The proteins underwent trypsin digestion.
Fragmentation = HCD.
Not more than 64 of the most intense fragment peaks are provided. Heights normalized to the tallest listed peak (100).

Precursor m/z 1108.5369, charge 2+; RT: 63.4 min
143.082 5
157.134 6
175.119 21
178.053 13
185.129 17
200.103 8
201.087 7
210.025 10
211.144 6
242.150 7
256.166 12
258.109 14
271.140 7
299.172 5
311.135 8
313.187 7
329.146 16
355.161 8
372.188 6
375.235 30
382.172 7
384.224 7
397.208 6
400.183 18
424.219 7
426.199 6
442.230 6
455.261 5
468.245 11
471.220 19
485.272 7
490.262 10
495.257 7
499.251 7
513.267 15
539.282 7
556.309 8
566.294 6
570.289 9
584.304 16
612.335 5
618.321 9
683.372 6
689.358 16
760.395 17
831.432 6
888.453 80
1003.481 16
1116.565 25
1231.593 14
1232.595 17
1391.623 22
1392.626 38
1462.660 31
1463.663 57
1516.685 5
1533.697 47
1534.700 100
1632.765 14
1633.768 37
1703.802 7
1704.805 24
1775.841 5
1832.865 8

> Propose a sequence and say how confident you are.
LAAEGAAVAAC[Carbamidomethyl]DLDGAAAQDTVR
Match confidence: secure
Lower-ranked matches: none

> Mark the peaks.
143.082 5 internal AA
157.134 6 a(2)
175.119 21 y(1)
178.053 13 unassigned
185.129 17 b(2)
200.103 8 internal AQ
201.087 7 internal AE
210.025 10 unassigned
211.144 6 unassigned
242.150 7 internal AAV
256.166 12 b(3)
258.109 14 internal AEG
271.140 7 internal AAQ
299.172 5 internal GAAV
311.135 8 unassigned
313.187 7 internal AAVA
329.146 16 internal AAEG
355.161 8 unassigned
372.188 6 unassigned
375.235 30 y(3)
382.172 7 unassigned
384.224 7 unassigned
397.208 6 unassigned
400.183 18 unassigned
424.219 7 b(5)-H2O
426.199 6 unassigned
442.230 6 b(5)
455.261 5 unassigned
468.245 11 unassigned
471.220 19 unassigned
485.272 7 a(6)
490.262 10 y(4)
495.257 7 b(6)-H2O
499.251 7 unassigned
513.267 15 b(6)
539.282 7 unassigned
556.309 8 a(7)
566.294 6 b(7)-H2O
570.289 9 unassigned
584.304 16 b(7)
612.335 5 unassigned
618.321 9 y(5)
683.372 6 b(8)
689.358 16 y(6)
760.395 17 y(7)
831.432 6 y(8)
888.453 80 y(9)
1003.481 16 y(10)
1116.565 25 y(11)
1231.593 14 y(12)
1232.595 17 y(12) iso1
1391.623 22 y(13)
1392.626 38 y(13) iso1
1462.660 31 y(14)
1463.663 57 unassigned
1516.685 5 unassigned
1533.697 47 y(15)
1534.700 100 unassigned
1632.765 14 y(16)
1633.768 37 unassigned
1703.802 7 y(17)
1704.805 24 unassigned
1775.841 5 unassigned
1832.865 8 unassigned